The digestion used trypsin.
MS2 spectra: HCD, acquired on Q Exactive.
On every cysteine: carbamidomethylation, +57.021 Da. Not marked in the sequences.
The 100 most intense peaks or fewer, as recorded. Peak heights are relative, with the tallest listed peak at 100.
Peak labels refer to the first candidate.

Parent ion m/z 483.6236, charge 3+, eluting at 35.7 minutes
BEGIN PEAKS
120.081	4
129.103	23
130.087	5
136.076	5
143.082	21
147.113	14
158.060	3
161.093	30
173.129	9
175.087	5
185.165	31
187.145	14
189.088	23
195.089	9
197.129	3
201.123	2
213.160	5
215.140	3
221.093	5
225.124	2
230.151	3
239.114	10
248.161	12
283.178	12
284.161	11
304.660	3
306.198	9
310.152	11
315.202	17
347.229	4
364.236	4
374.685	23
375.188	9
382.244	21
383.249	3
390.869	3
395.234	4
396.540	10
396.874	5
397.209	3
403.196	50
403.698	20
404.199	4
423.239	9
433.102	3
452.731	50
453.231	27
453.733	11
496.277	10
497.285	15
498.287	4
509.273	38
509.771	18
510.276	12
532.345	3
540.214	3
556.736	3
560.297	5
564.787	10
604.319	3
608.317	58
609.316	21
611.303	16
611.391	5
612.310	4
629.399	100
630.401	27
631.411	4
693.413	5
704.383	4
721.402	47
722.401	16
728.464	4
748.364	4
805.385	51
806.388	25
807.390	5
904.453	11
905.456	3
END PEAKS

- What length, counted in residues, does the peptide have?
  14 amino acid residues.

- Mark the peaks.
  129.103 [y1-H2O]; 130.087 [y1-NH3]; 147.113 [y1]; 230.151 [y2-H2O]; 239.114 [b2]; 248.161 [y2]; 283.178 [PGK internal]; 304.660 [b6++]; 306.198 [y6-H2O++]; 310.152 [b3]; 315.202 [y6++]; 347.229 [y3]; 382.244 [VPGK internal]; 383.249 [VPGK internal 13C]; 423.239 [b4]; 532.345 [y5]; 608.317 [b6]; 609.316 [b6 13C]; 611.391 [y6-H2O]; 629.399 [y6]; 630.401 [y6 13C]; 721.402 [b7]; 722.401 [b7 13C]; 728.464 [y7]

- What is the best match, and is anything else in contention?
  THAIGQIVPGKVTK
Reliability: near certain, 99%